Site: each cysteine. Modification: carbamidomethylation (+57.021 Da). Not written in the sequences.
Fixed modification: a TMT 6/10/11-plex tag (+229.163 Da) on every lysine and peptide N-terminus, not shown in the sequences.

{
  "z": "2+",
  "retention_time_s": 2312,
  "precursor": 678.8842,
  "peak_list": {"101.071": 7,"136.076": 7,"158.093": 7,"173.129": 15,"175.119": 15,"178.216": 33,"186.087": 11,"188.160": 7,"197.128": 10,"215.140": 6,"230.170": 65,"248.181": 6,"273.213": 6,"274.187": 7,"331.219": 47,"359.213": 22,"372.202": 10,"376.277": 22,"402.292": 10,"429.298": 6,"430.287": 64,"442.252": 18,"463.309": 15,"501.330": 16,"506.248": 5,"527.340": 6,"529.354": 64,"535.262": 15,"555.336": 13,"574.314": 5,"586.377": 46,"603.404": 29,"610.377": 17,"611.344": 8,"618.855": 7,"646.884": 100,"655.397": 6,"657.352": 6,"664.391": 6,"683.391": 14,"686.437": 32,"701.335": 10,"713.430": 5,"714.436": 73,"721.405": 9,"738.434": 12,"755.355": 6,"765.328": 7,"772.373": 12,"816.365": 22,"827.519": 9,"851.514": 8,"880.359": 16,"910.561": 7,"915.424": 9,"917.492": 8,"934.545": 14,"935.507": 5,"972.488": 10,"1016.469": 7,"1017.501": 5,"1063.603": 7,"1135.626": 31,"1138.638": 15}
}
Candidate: EM(ox)IQFSK
Match probability: 0.90
Modified residues: oxidation on M2; Molecular formula: C55[13C]8H103N11[15N]2O17S; Error: +1.0 ppm; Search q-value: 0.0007; Source protein: Histone-lysine N-methyltransferase Smyd1 (Smyd1, P97443); Protein positions: 304-310; Species: Mus musculus; Residues the ladder does not order: none
Peak identities:
101.071 → imm(Q)
230.170 → tag ion
331.219 → a1
359.213 → b1
376.277 → y1
442.252 → b2-CH4SO
463.309 → y2
506.248 → b2
555.336 → b3-CH4SO
610.377 → y3
646.884 → prec-CH4SO^2
683.391 → b4-CH4SO
721.405 → y4-NH3
738.434 → y4
851.514 → y5
917.492 → b6-CH4SO

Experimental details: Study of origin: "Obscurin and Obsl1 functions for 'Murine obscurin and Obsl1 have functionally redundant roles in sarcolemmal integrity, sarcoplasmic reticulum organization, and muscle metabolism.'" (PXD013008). The sample derives from Mus musculus. Conditions of this sample: run type: fraction series; material: tibialis anterior muscle. Proteolysis: trypsin. Peptides were fragmented with HCD and the spectra were recorded on LTQ Orbitrap Elite.